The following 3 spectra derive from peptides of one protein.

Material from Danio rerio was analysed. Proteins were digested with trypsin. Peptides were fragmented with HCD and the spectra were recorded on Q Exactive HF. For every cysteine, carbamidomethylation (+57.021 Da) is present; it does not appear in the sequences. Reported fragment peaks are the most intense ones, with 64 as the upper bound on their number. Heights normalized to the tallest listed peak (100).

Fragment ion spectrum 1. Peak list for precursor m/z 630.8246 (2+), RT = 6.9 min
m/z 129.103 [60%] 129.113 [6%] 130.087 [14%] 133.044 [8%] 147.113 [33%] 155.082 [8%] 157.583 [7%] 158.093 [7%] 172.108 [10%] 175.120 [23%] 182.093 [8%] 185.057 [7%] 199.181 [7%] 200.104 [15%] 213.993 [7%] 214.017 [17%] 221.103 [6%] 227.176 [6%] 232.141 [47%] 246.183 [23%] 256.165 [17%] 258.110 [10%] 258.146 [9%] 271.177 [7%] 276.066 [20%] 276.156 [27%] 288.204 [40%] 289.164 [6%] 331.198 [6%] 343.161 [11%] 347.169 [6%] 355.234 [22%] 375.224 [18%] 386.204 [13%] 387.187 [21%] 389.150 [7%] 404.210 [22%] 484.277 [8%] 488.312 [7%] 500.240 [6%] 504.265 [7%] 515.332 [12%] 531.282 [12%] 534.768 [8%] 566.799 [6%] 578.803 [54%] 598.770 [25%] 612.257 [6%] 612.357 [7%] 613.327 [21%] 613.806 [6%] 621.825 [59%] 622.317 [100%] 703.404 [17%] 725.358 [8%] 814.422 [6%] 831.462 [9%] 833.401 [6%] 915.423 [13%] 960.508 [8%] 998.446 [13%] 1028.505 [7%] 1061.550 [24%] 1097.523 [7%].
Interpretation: QATEQAKEEVK
Probability: 99%
Annotated peaks: 129.10 [y1-18] | 130.09 [y1-17] | 147.11 [y1] | 172.11 [a2] | 182.09 [b2-18] | 200.10 [b2] | 246.18 [y2] | 375.22 [y3] | 387.19 [int(KEE)] | 504.27 [y4] | 531.28 [y9(2+)] | 566.80 [y10(2+)] | 612.26 [b6-17] | 621.83 [prec-18(2+)] | 622.32 [prec-17(2+)] | 703.40 [y6] | 814.42 [y7-17] | 831.46 [y7] | 960.51 [y8] | 998.45 [b9-17] | 1061.55 [y9] | 1097.52 [b10-17]

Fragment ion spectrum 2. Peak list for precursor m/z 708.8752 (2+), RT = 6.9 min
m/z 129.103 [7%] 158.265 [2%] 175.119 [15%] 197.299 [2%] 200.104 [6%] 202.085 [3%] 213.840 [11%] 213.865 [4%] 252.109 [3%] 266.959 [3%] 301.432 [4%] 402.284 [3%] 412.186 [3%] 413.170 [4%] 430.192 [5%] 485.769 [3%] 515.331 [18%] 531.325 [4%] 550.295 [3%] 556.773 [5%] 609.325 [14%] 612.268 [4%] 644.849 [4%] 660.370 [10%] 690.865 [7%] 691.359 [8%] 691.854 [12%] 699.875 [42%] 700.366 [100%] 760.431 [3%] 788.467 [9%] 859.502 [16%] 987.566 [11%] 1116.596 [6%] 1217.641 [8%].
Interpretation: QATEQAKEEVKR
Probability: 99%
Annotated peaks: 175.12 [y1] | 200.10 [b2] | 402.28 [y3] | 412.19 [b4-18] | 413.17 [b4-17] | 430.19 [b4] | 485.77 [y8-17(2+)] | 531.33 [y4] | 550.30 [y9-17(2+)] | 609.33 [y10(2+)] | 612.27 [b6-17] | 644.85 [y11(2+)] | 660.37 [y5] | 699.88 [prec-18(2+)] | 700.37 [prec-17(2+)] | 788.47 [y6] | 859.50 [y7] | 987.57 [y8] | 1116.60 [y9] | 1217.64 [y10]

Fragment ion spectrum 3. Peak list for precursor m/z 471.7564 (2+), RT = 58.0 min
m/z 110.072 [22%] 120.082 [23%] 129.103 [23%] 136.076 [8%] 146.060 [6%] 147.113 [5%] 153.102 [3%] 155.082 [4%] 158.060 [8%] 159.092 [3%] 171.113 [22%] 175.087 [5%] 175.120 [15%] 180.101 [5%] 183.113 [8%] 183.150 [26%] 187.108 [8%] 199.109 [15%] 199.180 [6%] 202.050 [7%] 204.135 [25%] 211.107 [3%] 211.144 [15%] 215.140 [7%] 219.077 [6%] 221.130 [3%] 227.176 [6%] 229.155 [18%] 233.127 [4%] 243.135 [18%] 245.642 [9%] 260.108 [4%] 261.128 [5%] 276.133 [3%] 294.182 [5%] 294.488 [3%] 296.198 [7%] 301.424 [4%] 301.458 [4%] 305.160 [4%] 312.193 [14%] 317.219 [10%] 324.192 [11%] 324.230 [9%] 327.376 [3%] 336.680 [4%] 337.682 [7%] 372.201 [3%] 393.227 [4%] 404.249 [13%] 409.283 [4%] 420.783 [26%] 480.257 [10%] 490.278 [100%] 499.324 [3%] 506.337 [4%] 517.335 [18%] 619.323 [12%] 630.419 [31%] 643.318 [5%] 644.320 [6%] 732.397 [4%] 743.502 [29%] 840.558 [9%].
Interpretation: [Gln->pyro-Glu]-QVLEPAFR
Probability: 98%
Annotated peaks: 120.08 [imm(F)] | 175.12 [y1] | 183.11 [a2] | 211.11 [b2] | 245.64 [y4(2+)] | 296.20 [a3] | 305.16 [y2-17] | 324.19 [b3] | 393.23 [y3] | 490.28 [y4] | 619.32 [y5] | 732.40 [y6]

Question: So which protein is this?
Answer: Elongation factor 1-gamma (eef1g, Q6PE25).

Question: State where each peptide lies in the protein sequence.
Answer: QATEQAKEEVK (126-136), QATEQAKEEVKR (126-137), QVLEPAFR (174-181).

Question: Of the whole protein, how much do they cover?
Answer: 20 out of 442 residues (5%).